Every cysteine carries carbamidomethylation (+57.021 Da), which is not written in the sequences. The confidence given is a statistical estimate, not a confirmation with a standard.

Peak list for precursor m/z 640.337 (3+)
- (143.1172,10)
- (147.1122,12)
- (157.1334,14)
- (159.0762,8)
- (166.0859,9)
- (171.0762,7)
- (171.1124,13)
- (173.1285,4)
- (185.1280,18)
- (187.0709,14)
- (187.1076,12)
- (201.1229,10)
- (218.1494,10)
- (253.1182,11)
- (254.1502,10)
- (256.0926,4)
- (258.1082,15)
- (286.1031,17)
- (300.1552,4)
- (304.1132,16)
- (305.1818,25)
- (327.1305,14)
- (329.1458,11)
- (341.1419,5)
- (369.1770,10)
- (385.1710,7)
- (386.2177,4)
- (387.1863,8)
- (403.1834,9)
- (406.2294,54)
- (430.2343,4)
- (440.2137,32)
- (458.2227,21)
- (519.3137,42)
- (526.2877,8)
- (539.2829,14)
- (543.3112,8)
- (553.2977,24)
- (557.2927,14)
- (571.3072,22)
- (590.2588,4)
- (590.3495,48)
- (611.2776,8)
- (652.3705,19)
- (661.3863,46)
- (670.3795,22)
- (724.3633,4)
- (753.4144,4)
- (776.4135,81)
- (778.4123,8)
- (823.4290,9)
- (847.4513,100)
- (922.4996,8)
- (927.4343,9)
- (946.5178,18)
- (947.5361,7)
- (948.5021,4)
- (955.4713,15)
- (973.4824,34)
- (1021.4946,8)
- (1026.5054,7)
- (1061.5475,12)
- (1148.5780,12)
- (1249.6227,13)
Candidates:
* IADGTIVTSDVADAAITSAK [99%]
Modifications: none | Molecular formula: C81H139N21O32 | Calculated monoisotopic mass: 1917.9895 Da | Explained intensity: 80% | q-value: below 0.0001 | Protein: Cell wall surface anchor family protein (Bd2872, Q6MJA9) | Protein's organism: Bdellovibrio bacteriovorus | Order not shown by the fragments: I1-A2, G4-T5
Assigned peaks:
int(VA-28)	143.1172
y1	147.1122
a2	157.1334
int(GT)	159.0762
int(VA)	171.1124
b2	185.1280
int(AD)	187.0709
y2-17	201.1229
y2	218.1494
int(ADA)	258.1082
int(TSD-18)	286.1031
b3	300.1552
int(TSD)	304.1132
y3	305.1818
int(ADAA)	329.1458
int(DGTI)	387.1863
int(VTSD)	403.1834
y4	406.2294
b5-18	440.2137
b5	458.2227
y5	519.3137
a6	543.3112
b6-18	553.2977
b6	571.3072
y6	590.3495
b7-18	652.3705
y7	661.3863
b7	670.3795
b8-18	753.4144
y8	776.4135
y9	847.4513
y10	946.5178
b10-18	955.4713
b10	973.4824
y11	1061.5475
y12	1148.5780
y13	1249.6227

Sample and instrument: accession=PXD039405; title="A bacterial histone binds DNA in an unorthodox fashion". Conditions of this sample: organism: Bdellovibrio bacteriovorus; material: cells; extract: whole cell extract; method: Q Exactive, HCD, 120 min gradient. Digestion: trypsin. Peptide fragmentation: HCD.